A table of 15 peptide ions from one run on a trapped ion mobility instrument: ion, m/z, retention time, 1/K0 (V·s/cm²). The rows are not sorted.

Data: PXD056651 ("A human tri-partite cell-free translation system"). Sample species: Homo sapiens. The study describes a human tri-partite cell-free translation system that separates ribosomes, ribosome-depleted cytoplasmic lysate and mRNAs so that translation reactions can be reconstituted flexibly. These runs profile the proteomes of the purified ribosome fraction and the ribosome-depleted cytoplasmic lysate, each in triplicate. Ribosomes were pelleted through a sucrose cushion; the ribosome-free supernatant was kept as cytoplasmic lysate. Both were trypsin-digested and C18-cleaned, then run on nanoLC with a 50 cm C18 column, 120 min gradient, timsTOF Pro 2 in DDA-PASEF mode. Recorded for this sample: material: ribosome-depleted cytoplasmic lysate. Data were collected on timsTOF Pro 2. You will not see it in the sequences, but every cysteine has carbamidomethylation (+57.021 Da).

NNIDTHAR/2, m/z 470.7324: 8.8 min, 1/K0 0.796
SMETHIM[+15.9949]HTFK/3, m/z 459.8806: 23.2 min, 1/K0 0.738
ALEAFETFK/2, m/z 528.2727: 64.7 min, 1/K0 0.851
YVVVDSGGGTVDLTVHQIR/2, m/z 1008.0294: 66.0 min, 1/K0 1.248
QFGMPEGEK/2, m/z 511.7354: 34.5 min, 1/K0 0.821
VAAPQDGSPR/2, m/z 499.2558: 13.9 min, 1/K0 0.827
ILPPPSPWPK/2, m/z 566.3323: 67.3 min, 1/K0 0.864
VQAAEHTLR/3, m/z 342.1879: 12.0 min, 1/K0 0.709
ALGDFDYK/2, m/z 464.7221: 47.7 min, 1/K0 0.778
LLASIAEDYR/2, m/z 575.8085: 59.1 min, 1/K0 0.906
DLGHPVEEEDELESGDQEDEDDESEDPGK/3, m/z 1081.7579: 49.8 min, 1/K0 1.002
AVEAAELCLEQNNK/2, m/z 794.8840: 49.4 min, 1/K0 1.072
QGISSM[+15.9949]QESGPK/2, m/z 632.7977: 13.7 min, 1/K0 0.894
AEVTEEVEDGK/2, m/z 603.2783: 23.1 min, 1/K0 0.873
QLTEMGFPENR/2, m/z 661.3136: 54.7 min, 1/K0 0.943